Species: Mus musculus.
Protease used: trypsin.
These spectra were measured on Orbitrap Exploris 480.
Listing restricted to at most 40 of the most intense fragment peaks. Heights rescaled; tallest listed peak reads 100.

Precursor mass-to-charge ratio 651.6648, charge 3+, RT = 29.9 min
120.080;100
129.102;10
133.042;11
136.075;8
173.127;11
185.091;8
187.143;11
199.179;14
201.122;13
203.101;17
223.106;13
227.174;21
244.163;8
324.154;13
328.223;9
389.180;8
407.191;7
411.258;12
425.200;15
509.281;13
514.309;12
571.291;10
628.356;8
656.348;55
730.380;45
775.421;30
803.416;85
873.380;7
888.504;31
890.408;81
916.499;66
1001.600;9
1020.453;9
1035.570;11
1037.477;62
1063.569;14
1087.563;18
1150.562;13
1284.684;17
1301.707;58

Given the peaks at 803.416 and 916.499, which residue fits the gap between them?
The gap equals 113.083 and corresponds to leucine or isoleucine (L/I), which has a residue mass of 113.084.

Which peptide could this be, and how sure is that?
RPPSAFFLFC(cam)SENRPK
Probability correct: 99%
Runners-up: -

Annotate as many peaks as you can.
244.163 (y2), 514.309 (y4), 730.380 (y6), 890.408 (y7), 1037.477 (y8), 1150.562 (y9), 509.281 (b5), 656.348 (b6), 803.416 (b7), 916.499 (b8), 1063.569 (b9), 129.102 (y1-H2O), 873.380 (y7-NH3), 1020.453 (y8-NH3), 628.356 (a6), 775.421 (a7), 888.504 (a8), 1035.570 (a9), 185.091 (internal PS), 120.080 (imm F), 133.042 (imm C(cam))

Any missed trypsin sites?
Zero missed sites.

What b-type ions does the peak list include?
b5, b6, b7, b8 and b9.

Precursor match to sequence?
The theoretical m/z is 651.6648, which gives an error of -0.1 ppm.